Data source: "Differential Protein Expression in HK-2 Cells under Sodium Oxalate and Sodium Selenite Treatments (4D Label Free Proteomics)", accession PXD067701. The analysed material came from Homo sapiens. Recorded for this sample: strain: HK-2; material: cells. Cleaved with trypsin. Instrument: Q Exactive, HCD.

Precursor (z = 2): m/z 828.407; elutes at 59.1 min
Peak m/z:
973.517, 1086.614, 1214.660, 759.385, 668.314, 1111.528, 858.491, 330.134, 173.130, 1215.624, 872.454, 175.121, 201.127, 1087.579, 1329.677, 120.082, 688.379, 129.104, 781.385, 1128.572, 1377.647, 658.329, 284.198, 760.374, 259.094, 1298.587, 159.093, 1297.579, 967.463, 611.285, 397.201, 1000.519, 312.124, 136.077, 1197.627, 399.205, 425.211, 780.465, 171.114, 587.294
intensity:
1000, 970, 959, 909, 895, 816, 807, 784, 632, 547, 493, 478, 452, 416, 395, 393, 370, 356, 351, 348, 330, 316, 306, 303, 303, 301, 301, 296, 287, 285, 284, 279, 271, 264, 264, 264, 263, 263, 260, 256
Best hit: SLGTWGSWIGPDHDK (firm)
Calculated monoisotopic mass: 1654.7740 Da; Bond coverage: 8 of 14; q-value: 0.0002; Source protein: Glucosidase 2 subunit beta (PRKCSH, P14314); Protein's organism: Homo sapiens; Specificity: one end was not made by the enzyme; Order not fixed by the main ion series: S1-L2, G3-T4, G6-S7, P11-D12, H13-K15
Assigned peaks:
ion	m/z
y1-H2O	129.104
Imm-W	159.093
a2	173.130
b2	201.127
y3	399.205
y5	611.285
y6	668.314
y7	781.385
y8	967.463
y10	1111.528
y11	1297.579
y11 13C	1298.587